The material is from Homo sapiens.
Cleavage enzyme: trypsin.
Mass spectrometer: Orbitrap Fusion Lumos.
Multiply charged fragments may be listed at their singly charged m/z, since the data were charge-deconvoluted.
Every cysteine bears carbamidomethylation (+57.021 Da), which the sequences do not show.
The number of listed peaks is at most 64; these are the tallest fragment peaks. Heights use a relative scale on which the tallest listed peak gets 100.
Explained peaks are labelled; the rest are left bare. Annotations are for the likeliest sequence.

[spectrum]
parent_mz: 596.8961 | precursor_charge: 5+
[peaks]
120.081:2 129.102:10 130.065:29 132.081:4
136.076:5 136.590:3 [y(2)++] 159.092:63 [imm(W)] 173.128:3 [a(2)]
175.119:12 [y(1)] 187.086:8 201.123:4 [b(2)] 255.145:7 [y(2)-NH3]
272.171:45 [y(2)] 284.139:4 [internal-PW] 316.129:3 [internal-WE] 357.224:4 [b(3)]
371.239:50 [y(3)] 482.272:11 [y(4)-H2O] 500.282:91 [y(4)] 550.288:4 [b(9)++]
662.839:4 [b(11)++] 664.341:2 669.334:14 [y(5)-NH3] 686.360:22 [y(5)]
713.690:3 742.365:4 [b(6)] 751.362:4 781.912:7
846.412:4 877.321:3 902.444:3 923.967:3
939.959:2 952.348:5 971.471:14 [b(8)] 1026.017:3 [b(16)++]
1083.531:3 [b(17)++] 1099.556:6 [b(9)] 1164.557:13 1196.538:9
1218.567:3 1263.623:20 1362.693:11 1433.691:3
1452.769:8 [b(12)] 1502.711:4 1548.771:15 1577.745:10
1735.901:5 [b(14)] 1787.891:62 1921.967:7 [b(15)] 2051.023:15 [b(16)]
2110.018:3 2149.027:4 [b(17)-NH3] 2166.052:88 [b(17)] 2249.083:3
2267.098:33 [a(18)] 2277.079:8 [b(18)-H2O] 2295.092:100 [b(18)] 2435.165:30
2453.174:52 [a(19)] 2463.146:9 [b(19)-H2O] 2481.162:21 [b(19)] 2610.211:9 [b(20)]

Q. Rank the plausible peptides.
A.
* LSRPCQTQKPQKPWWEDEWEVPR	high, 99%

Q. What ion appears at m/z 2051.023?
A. The peak at m/z 2051.023 comes from b(16), that is, the first 16 residues (LSRPCQTQKPQKPWWE), charge 1+.

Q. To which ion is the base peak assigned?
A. The peak at m/z 2295.092 is the ion b(18), which here means the first 18 residues (LSRPCQTQKPQKPWWEDE), charge 1+.

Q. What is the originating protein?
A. Tyrosine-protein kinase Lck (LCK, P06239), residues 220 to 242.